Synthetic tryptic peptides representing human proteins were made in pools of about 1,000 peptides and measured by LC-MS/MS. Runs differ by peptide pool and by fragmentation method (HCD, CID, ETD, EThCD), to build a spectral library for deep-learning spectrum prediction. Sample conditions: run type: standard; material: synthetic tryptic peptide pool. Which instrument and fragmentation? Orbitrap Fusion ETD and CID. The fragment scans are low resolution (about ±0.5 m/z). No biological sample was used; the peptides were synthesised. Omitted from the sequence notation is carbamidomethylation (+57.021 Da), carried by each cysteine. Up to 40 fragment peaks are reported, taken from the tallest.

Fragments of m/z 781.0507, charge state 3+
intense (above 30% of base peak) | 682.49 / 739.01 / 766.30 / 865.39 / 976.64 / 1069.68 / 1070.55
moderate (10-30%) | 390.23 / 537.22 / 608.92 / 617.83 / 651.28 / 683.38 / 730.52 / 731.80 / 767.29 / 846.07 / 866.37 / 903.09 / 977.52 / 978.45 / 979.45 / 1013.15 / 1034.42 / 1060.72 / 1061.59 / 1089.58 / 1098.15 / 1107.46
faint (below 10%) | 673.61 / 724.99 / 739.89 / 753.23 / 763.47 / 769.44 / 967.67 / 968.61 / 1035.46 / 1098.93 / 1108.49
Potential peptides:
* KNYEEQEISLEIVDNFWGK, 99%
PTMs: none
Chemical formula: C106H157N25O35
Calculated monoisotopic mass: 2340.1274 Da
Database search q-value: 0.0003
Observed mass: 2340.130 Da
Order taken from the database: K1-I8, S9-L10, G18-K19
Explained peaks: {"y3": 390.23, "y4": 537.22, "b10-H2O^2": 608.92, "b10^2": 617.83, "y5": 651.28, "b11^2": 682.49, "b12^2": 739.01, "y6": 766.30, "y6 13C": 767.29, "b14^2": 846.07, "y7": 865.39, "y7 13C": 866.37, "b15^2": 903.09, "b16^2": 976.64, "y8": 978.45, "y8 13C": 979.45, "b8": 1034.42, "b8 13C": 1035.46, "b17^2": 1069.68, "b18^2 or y18-H2O^2": 1098.15, "y9": 1107.46, "y9 13C": 1108.49}